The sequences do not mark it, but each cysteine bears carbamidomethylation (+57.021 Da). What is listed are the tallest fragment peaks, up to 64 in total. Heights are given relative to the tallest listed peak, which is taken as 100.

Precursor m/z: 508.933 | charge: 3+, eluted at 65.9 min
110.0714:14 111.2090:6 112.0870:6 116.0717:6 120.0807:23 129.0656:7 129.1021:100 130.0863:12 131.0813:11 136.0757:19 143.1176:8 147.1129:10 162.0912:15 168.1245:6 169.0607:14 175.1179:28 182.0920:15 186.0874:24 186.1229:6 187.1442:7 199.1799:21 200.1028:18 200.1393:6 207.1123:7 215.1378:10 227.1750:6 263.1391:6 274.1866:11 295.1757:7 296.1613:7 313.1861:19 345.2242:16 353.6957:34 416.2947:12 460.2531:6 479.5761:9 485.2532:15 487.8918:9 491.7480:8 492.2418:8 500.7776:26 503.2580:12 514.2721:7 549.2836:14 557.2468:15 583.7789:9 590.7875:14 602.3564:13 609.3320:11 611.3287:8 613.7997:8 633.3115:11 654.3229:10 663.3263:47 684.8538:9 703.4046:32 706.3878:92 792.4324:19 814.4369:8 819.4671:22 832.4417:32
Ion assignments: 175.1179 is y1 | 345.2242 is y3 | 460.2531 is y4 | 663.3263 is y13 2+ | 200.1393 is b2 | 590.7875 is b12 2+ | 654.3229 is y13-H2O 2+ | 503.2580 is precursor-NH3 3+ | 112.0870 is immonium R-NH3 | 136.0757 is immonium Y
Matches:
1. KAAGAATTVYMDVAR, probability 90%
Mods: none | Elemental formula: C65H109N19O21S | Intensity explained: 17% | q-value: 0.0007 | Source protein: ABC transporter binding lipoprotein (BATR1942_20350, A0ABN3ZGQ5) | Residues: 158-172 | Observed mass: 1523.777 Da

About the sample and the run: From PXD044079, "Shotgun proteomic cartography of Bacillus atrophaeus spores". Sampled organism(s): Bacillus atrophaeus ATCC 9372. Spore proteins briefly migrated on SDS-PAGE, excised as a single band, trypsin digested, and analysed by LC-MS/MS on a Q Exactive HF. Recorded for this sample: strain: ATCC 9372; material: spores; extract: SDS-PAGE single band, trypsin digest. Protease for the digest: trypsin. Recorded on Q Exactive HF.